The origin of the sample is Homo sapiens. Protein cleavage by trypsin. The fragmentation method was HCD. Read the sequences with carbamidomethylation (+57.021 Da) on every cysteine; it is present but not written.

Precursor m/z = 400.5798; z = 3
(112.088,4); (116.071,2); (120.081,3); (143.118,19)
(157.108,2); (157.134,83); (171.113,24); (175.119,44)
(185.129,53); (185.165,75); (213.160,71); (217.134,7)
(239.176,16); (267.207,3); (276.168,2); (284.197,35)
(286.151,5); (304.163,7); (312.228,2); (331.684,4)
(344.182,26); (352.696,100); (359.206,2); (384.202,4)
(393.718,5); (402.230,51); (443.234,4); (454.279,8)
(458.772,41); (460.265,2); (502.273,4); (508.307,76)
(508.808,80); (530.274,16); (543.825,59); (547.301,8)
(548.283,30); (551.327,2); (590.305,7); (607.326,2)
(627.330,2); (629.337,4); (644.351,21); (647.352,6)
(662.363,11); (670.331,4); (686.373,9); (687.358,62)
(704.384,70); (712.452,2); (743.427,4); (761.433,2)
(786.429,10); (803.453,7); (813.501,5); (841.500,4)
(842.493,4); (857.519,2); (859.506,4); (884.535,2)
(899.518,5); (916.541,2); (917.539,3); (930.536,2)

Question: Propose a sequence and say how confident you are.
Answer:
* LAVLVPFRER, 0.99

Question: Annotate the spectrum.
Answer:
352.696 y5²⁺
157.134 a2
508.808 y8²⁺ iso1
508.307 y8²⁺
185.165 internal VL-CO
213.160 internal VL
704.384 y5
687.358 y5-NH3
543.825 y9²⁺
185.129 b2
402.230 y6²⁺
175.119 y1
458.772 y7²⁺
284.197 b3
344.182 y5-NH3²⁺
171.113 internal AV
143.118 internal AV-CO
530.274 internal PFRE
786.429 y6-NH3
686.373 y5-H2O
803.453 y6
590.305 y4-NH3
304.163 y2
286.151 y2-H2O
393.718 y6-NH3²⁺
899.518 y7-NH3
112.088 immonium R-NH3
443.234 y3-NH3
120.081 immonium F
157.108 y1-H2O
312.228 internal VLV
607.326 y4
460.265 y3
916.541 y7

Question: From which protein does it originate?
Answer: Beta-1,4-galactosyltransferase 7 (B4GALT7, Q9UBV7), residues 95 to 104.

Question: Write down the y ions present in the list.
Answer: y1, y2, y3, y4, y5, y6, y7, y8 and y9.

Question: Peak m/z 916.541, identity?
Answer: The ion y7 accounts for m/z 916.541: the last 7 residues (LVPFRER), charge 1+.

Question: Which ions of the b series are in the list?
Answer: b2 and b3.